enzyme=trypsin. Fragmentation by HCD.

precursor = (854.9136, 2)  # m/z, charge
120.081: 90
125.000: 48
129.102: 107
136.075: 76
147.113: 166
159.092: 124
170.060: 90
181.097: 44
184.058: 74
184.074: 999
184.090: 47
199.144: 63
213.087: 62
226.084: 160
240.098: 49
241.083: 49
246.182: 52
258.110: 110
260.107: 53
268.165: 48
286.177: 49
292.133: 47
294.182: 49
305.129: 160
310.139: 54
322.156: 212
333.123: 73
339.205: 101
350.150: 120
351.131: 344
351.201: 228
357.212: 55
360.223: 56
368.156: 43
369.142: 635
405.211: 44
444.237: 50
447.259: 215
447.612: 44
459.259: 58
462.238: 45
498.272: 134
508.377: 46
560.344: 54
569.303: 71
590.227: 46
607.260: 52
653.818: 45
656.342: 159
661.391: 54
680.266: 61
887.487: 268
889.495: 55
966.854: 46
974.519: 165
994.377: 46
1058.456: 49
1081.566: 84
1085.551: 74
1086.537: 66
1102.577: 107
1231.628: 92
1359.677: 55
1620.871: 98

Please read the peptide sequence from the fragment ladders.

Taking the precursor at m/z 854.9136 with its charge of 2+, we get a neutral mass of 1707.813 Da.

Reading the y ions from the C-terminus, with water plus a proton (19.018) as the start:
y1 147.113: +128.095 = K
y2 246.182: +99.069 = V
y3 360.223: +114.041 = N
y4 447.259: +87.036 = S
y5 560.344: +113.085 = L/I
y6 661.391: +101.047 = T
y8 887.487: +226.096 = maybe E + P; order not shown
y9 974.519: +87.032 = S
y10 1102.577: +128.058 = Q
y11 1231.628: +129.051 = E
y12 1359.677: +128.049 = Q
Last y -> MH+ (whole peptide): 349.14 = maybe W + Y; order not shown

b ions, from the N-terminus, starting at a proton (1.007):
b2 350.150: +349.143 = maybe W + Y; order not shown
b4 607.260: +257.110 = maybe A + W, or E + Q; order not shown

The steps fix [gap 349.143]QEQS[gap 226.096]TLSNVK, where a mass stands for residues that they leave open. L is written for L/I.

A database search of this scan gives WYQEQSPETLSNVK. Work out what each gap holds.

The gap of 349.143 is WY, calculated 349.143.
The gap of 226.096 is PE, calculated 226.095.
Whole peptide: calculated 1707.810 Da, measured 1707.813.

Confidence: near certain, 99%
Ions assigned: 887.487 -> y8; 447.259 -> y4; 322.156 -> a2; 147.113 -> y1; 974.519 -> y9; 159.092 -> W immonium; 350.150 -> b2; 1102.577 -> y10; 129.102 -> y1-H2O; 1231.628 -> y11; 136.075 -> Y immonium; 1085.551 -> y10-NH3; 360.223 -> y3; 1359.677 -> y12; 661.391 -> y6; 560.344 -> y5; 607.260 -> b4; 246.182 -> y2; 444.237 -> y8++; 590.227 -> b4-NH3